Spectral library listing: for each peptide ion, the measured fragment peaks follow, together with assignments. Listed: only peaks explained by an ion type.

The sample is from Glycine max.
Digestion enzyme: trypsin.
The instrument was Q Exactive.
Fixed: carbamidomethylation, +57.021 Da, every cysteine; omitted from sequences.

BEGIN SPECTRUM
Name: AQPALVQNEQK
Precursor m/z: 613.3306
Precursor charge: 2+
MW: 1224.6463
n	peak_mz	int	annotation
1	86.097	318	Imm-L/I
2	87.056	96	Imm-N
3	101.072	406	Imm-Q
4	102.055	156	Imm-E
5	129.103	743	y1-H2O
6	130.086	332	y1-NH3
7	147.113	640	y1
8	172.108	116	a2
9	183.077	1000	b2-NH3
10	200.103	893	b2
11	257.162	77	y2-H2O
12	258.144	216	y2-NH3
13	275.172	173	y2
14	282.181	717	internal-PAL
15	342.176	81	internal-VQN
16	354.139	87	internal-QNE-H2O
17	372.151	228	internal-QNE
18	381.249	201	internal-PALV
19	386.205	166	y3-H2O
20	471.220	77	internal-VQNE
21	501.228	132	y4-NH3
22	509.309	121	internal-PALVQ
23	513.783	101	y9 2+
24	518.258	326	y4
25	623.351	37	internal-PALVQN
26	628.307	142	y5-H2O
27	629.291	255	y5-NH3
28	646.316	317	y5
29	745.385	430	y6
30	841.441	38	y7-NH3
31	858.469	392	y7
32	929.501	283	y8
33	1026.558	392	y9
END SPECTRUM
Confidence: very high

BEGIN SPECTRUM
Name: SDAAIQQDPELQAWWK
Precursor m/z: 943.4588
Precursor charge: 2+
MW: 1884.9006
n	peak_mz	int	annotation
1	147.113	53	y1
2	159.092	88	Imm-W
3	203.066	247	b2
4	227.103	114	internal-PE
5	242.150	89	internal-IQ
6	274.103	1000	b3
7	327.129	98	b4-H2O
8	333.193	223	y2
9	340.185	66	internal-PEL
10	345.141	646	b4
11	430.232	76	a5
12	458.219	76	b5
13	519.271	75	y3
14	590.303	227	y4
15	831.455	69	y6
16	1057.537	621	y8
17	1172.575	217	y9
END SPECTRUM
Confidence: very high